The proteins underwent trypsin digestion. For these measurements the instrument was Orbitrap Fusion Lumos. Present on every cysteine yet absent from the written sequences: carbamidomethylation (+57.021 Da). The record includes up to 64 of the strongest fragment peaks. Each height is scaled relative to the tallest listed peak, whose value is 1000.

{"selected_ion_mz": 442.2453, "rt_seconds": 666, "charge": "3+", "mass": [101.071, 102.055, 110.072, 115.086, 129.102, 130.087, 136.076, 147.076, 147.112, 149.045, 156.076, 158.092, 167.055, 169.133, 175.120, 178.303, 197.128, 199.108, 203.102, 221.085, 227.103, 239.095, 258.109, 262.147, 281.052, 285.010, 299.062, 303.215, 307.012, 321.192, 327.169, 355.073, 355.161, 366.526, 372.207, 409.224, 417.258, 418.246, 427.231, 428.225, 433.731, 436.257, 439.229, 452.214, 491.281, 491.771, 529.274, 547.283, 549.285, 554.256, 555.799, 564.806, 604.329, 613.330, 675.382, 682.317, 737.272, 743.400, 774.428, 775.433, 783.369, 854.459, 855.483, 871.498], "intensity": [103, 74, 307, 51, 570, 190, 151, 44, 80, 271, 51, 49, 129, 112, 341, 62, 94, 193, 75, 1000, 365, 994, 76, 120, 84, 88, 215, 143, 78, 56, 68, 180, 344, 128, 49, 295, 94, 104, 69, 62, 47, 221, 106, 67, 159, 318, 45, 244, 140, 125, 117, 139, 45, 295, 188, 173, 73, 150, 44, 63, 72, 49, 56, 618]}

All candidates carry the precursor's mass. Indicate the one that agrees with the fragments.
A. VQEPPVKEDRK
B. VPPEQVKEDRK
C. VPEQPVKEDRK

Choice C, VPEQPVKEDRK. In terms of matched b and y ions, the counts are 8 for A, 8 for B and 10 for C.

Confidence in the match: 0.99
Matched peaks: [(147.112, "y1"), (303.215, "y2"), (418.246, "y3"), (547.283, "y4"), (675.382, "y5"), (871.498, "y7"), (436.257, "y7^2+"), (564.806, "y9^2+"), (613.330, "y10^2+"), (409.224, "y10^3+"), (197.128, "b2"), (129.102, "y1-H2O"), (130.087, "y1-NH3"), (529.274, "y4-H2O"), (854.459, "y7-NH3"), (491.281, "y8-H2O^2+"), (491.771, "y8-NH3^2+"), (555.799, "y9-H2O^2+"), (604.329, "y10-H2O^2+"), (169.133, "a2"), (355.161, "internal PEQ"), (452.214, "internal PEQP"), (101.071, "immonium Q"), (102.055, "immonium E")]